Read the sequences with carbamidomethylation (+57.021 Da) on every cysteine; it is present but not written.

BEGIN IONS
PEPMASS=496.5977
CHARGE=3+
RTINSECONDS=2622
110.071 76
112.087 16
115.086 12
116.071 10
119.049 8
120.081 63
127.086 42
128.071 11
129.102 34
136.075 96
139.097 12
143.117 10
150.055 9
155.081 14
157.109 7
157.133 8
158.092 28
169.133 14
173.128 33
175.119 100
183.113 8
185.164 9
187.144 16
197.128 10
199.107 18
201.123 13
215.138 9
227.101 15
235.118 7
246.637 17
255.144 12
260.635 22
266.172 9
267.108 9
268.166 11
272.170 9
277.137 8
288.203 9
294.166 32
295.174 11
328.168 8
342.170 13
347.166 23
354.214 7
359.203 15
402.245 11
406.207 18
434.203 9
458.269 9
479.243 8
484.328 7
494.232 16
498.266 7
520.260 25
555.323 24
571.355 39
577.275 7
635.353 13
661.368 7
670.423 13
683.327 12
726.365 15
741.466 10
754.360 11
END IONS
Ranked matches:
* RHPEYAVSLM(+15.99)LR (0.99)
Modifications: oxidation on M10
Chemical formula: C65H106N20O18S
Calculated mass: 1486.7715 Da
Cleavages seen: 7 of 11
Observed mass: 1486.771 Da
Residues whose order the peaks leave open: R1-H2, P3-E4, S8-M10
Matched peaks:
* 175.119 = y1
* 288.203 = y2
* 635.353 = y5
* 294.166 = b2
* 520.260 = b4
* 260.635 = b4^2
* 683.327 = b5
* 342.170 = b5^2
* 754.360 = b6
* 157.109 = y1-H2O
* 158.092 = y1-NH3
* 571.355 = y5-CH4SO
* 670.423 = y6-CH4SO
* 359.203 = y6-NH3^2
* 277.137 = b2-NH3
* 266.172 = a2
* 726.365 = a6
* 110.071 = immonium H
* 112.087 = immonium R-NH3
* 136.075 = immonium Y

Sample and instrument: Sample organism: Vicugna pacos. Sample conditions: material: follicular fluid; time: preovulatory (7-9 mm follicles). The proteins had been digested by trypsin. Data were collected with HCD fragmentation on Q Exactive.